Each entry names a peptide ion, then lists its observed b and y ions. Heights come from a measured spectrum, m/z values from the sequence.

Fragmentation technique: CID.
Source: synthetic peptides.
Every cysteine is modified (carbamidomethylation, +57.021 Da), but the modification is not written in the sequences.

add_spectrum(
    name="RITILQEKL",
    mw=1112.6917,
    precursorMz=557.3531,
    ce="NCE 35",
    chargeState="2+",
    peaks={260.20: (15, "y2"), 270.19: (3, "b2"), 299.21: (2, "b5²⁺"), 363.24: (1, "b6²⁺"), 371.24: (15, "b3"), 372.24: (3, "y6²⁺"), 389.24: (6, "y3"), 427.76: (5, "b7²⁺"), 484.32: (23, "b4"), 491.81: (12, "b8²⁺"), 517.30: (4, "y4"), 597.41: (39, "b5"), 630.38: (5, "y5"), 725.47: (56, "b6"), 743.47: (2, "y6"), 844.51: (1, "y7"), 854.51: (100, "b7"), 957.60: (2, "y8"), 982.60: (7, "b8")}
)

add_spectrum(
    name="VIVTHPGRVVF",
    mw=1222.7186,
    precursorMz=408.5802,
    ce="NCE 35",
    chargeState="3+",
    peaks={166.09: (1, "y1"), 213.16: (7, "b2"), 265.15: (1, "y2"), 275.67: (1, "b5²⁺"), 312.23: (1, "b3"), 337.70: (4, "y6²⁺"), 352.71: (1, "b7²⁺"), 364.22: (1, "y3"), 413.28: (1, "b4"), 430.76: (1, "b8²⁺"), 456.76: (2, "y8²⁺"), 480.29: (1, "b9²⁺"), 506.29: (100, "y9²⁺"), 520.32: (1, "y4"), 529.83: (1, "b10²⁺"), 550.33: (1, "b5"), 562.83: (5, "y10²⁺"), 577.35: (1, "y5"), 647.39: (1, "b6"), 674.40: (2, "y6"), 811.46: (1, "y7"), 860.51: (1, "b8"), 912.51: (1, "y8"), 959.58: (1, "b9")}
)

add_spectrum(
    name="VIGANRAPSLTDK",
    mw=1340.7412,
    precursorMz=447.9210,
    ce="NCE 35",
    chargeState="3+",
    peaks={147.11: (1, "y1"), 213.16: (7, "b2"), 262.14: (1, "y2"), 270.18: (1, "b3"), 306.18: (1, "b6²⁺"), 330.68: (1, "y6²⁺"), 341.70: (1, "b7²⁺"), 363.19: (1, "y3"), 433.75: (1, "b9²⁺"), 444.25: (1, "y8²⁺"), 455.26: (1, "b5"), 476.27: (1, "y4"), 490.29: (1, "b10²⁺"), 501.27: (1, "y9²⁺"), 536.79: (1, "y10²⁺"), 563.30: (1, "y5"), 565.30: (100, "y11²⁺"), 598.33: (1, "b12²⁺"), 611.36: (1, "b6"), 621.84: (6, "y12²⁺"), 660.36: (1, "y6"), 682.40: (1, "b7"), 731.39: (1, "y7"), 779.45: (1, "b8"), 1001.54: (1, "y9")}
)

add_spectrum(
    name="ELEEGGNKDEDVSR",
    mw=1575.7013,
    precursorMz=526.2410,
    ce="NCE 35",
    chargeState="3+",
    peaks={175.12: (4, "y1"), 181.11: (2, "y3²⁺"), 238.63: (3, "y4²⁺"), 243.13: (3, "b2"), 262.15: (18, "y2"), 303.15: (5, "y5²⁺"), 360.66: (9, "y6²⁺"), 361.22: (18, "y3"), 372.18: (5, "b3"), 424.71: (11, "y7²⁺"), 429.20: (5, "b8²⁺"), 476.25: (53, "y4"), 481.73: (17, "y8²⁺"), 486.72: (10, "b9²⁺"), 501.22: (11, "b4"), 510.24: (36, "y9²⁺"), 538.75: (100, "y10²⁺"), 551.24: (5, "b10²⁺"), 558.24: (1, "b5"), 603.27: (69, "y11²⁺"), 605.29: (24, "y5"), 608.75: (3, "b11²⁺"), 615.26: (6, "b6"), 667.79: (25, "y12²⁺"), 701.80: (4, "b13²⁺"), 720.32: (26, "y6"), 724.34: (11, "y13²⁺"), 848.41: (1, "y7"), 857.40: (1, "b8"), 1216.50: (1, "b11")}
)

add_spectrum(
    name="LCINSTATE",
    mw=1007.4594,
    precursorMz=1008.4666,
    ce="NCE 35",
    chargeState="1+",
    peaks={320.15: (1, "y3"), 387.21: (8, "b3"), 421.19: (3, "y4"), 501.25: (27, "b4"), 508.22: (7, "y5"), 588.28: (28, "b5"), 622.27: (32, "y6"), 689.33: (33, "b6"), 735.35: (38, "y7"), 760.37: (99, "b7"), 861.41: (100, "b8"), 895.38: (3, "y8")}
)

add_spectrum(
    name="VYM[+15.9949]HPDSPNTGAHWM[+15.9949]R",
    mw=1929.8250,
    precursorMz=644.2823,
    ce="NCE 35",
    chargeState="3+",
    peaks={263.14: (3, "b2"), 274.12: (1, "b4²⁺"), 322.15: (2, "y2"), 323.15: (8, "y4²⁺"), 380.16: (1, "b6²⁺"), 387.18: (2, "y6²⁺"), 410.17: (8, "b3"), 423.68: (1, "b7²⁺"), 437.70: (6, "y7²⁺"), 472.20: (3, "b8²⁺"), 494.72: (3, "y8²⁺"), 508.23: (24, "y3"), 529.22: (11, "b9²⁺"), 543.25: (13, "y9²⁺"), 547.23: (18, "b4"), 579.75: (9, "b10²⁺"), 586.77: (36, "y10²⁺"), 608.26: (14, "b11²⁺"), 643.78: (1, "b12²⁺"), 644.28: (1, "y11²⁺"), 644.29: (1, "b5"), 692.81: (100, "y12²⁺"), 712.31: (11, "b13²⁺"), 716.33: (6, "y5"), 759.31: (14, "b6"), 761.34: (21, "y13²⁺"), 773.35: (14, "y6"), 805.35: (5, "b14²⁺"), 834.85: (15, "y14²⁺"), 846.35: (4, "b7"), 874.40: (4, "y7"), 878.86: (5, "b15²⁺"), 916.39: (4, "y15²⁺"), 943.40: (1, "b8"), 988.44: (2, "y8"), 1057.44: (4, "b9"), 1085.49: (3, "y9"), 1158.49: (2, "b10"), 1172.53: (2, "y10"), 1215.51: (1, "b11"), 1286.55: (5, "b12"), 1287.55: (3, "y11"), 1384.61: (1, "y12"), 1521.67: (1, "y13")}
)

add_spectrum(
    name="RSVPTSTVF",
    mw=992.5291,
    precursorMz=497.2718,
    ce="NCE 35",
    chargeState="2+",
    peaks={166.09: (20, "y1"), 244.14: (1, "b2"), 265.15: (11, "y2"), 271.16: (1, "b5²⁺"), 343.21: (11, "b3"), 365.20: (9, "b7²⁺"), 366.20: (2, "y3"), 414.73: (100, "b8²⁺"), 440.26: (1, "b4"), 453.23: (2, "y4"), 541.31: (2, "b5"), 554.28: (1, "y5"), 628.34: (3, "b6"), 651.33: (9, "y6"), 729.39: (24, "b7"), 750.40: (1, "y7"), 828.46: (54, "b8")}
)

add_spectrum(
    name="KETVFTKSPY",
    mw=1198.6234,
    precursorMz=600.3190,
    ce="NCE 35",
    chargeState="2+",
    peaks={182.08: (3, "y1"), 258.14: (14, "b2"), 279.13: (100, "y2"), 298.16: (1, "y5²⁺"), 303.17: (1, "b5²⁺"), 353.69: (1, "b6²⁺"), 359.19: (5, "b3"), 366.17: (43, "y3"), 421.23: (1, "y7²⁺"), 458.26: (13, "b4"), 461.26: (3, "b8²⁺"), 494.26: (14, "y4"), 509.78: (24, "b9²⁺"), 536.27: (1, "y9²⁺"), 595.31: (1, "y5"), 605.33: (4, "b5"), 706.38: (19, "b6"), 742.38: (30, "y6"), 834.47: (86, "b7"), 841.45: (11, "y7"), 921.50: (60, "b8"), 942.49: (22, "y8"), 1018.56: (1, "b9"), 1071.54: (24, "y9")}
)

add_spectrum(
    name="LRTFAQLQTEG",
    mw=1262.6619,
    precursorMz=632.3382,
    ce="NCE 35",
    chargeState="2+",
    peaks={205.08: (2, "y2"), 270.19: (4, "b2"), 306.13: (19, "y3"), 359.21: (1, "b6²⁺"), 371.24: (2, "b3"), 415.75: (8, "b7²⁺"), 434.19: (14, "y4"), 479.78: (8, "b8²⁺"), 518.31: (6, "b4"), 530.30: (26, "b9²⁺"), 547.27: (15, "y5"), 575.80: (1, "y10²⁺"), 589.35: (14, "b5"), 594.82: (100, "b10²⁺"), 675.33: (9, "y6"), 717.40: (29, "b6"), 746.37: (5, "y7"), 830.49: (36, "b7"), 893.44: (2, "y8"), 958.55: (57, "b8"), 994.48: (5, "y9"), 1059.59: (22, "b9"), 1150.59: (1, "y10")}
)

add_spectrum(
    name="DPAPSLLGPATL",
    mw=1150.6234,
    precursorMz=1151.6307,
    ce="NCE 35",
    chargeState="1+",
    peaks={381.18: (1, "b4"), 401.24: (4, "y4"), 458.26: (8, "y5"), 468.21: (3, "b5"), 571.34: (15, "y6"), 581.29: (9, "b6"), 684.43: (8, "y7"), 694.38: (92, "b7"), 751.40: (66, "b8"), 771.46: (1, "y8"), 848.45: (2, "b9"), 868.51: (100, "y9"), 919.49: (30, "b10"), 939.55: (30, "y10"), 1020.54: (73, "b11"), 1036.60: (8, "y11")}
)

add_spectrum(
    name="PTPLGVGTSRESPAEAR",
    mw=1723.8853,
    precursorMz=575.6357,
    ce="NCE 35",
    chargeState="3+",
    peaks={175.12: (1, "y1"), 188.10: (1, "y3²⁺"), 199.11: (5, "b2"), 246.16: (2, "y2"), 272.15: (1, "y5²⁺"), 296.16: (1, "b3"), 315.66: (1, "y6²⁺"), 375.20: (1, "y3"), 380.19: (1, "y7²⁺"), 409.24: (1, "b4"), 446.24: (1, "y4"), 458.24: (1, "y8²⁺"), 466.27: (1, "b5"), 483.77: (1, "b10²⁺"), 501.75: (1, "y9²⁺"), 543.29: (4, "y5"), 548.29: (1, "b11²⁺"), 552.28: (1, "y10²⁺"), 565.33: (1, "b6"), 580.79: (1, "y11²⁺"), 591.81: (1, "b12²⁺"), 622.36: (1, "b7"), 630.32: (2, "y6"), 640.34: (1, "b13²⁺"), 658.83: (11, "y13²⁺"), 675.85: (1, "b14²⁺"), 715.37: (3, "y14²⁺"), 723.40: (1, "b8"), 740.38: (3, "b15²⁺"), 759.36: (1, "y7"), 763.90: (100, "y15²⁺"), 814.42: (3, "y16²⁺"), 915.46: (1, "y8"), 966.54: (1, "b10"), 1095.58: (1, "b11"), 1182.61: (1, "b12")}
)

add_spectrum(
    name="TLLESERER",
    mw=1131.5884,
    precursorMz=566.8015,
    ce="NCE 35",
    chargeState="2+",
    peaks={175.12: (25, "y1"), 215.14: (50, "b2"), 295.16: (1, "y4²⁺"), 304.16: (16, "y2"), 328.22: (12, "b3"), 338.67: (46, "y5²⁺"), 403.19: (7, "y6²⁺"), 415.22: (2, "b7²⁺"), 457.27: (8, "b4"), 460.26: (100, "y3"), 479.75: (1, "b8²⁺"), 516.28: (15, "y8²⁺"), 589.31: (4, "y4"), 673.34: (4, "b6"), 676.34: (23, "y5"), 805.38: (12, "y6"), 829.44: (13, "b7"), 918.46: (51, "y7"), 958.48: (67, "b8"), 1031.55: (1, "y8")}
)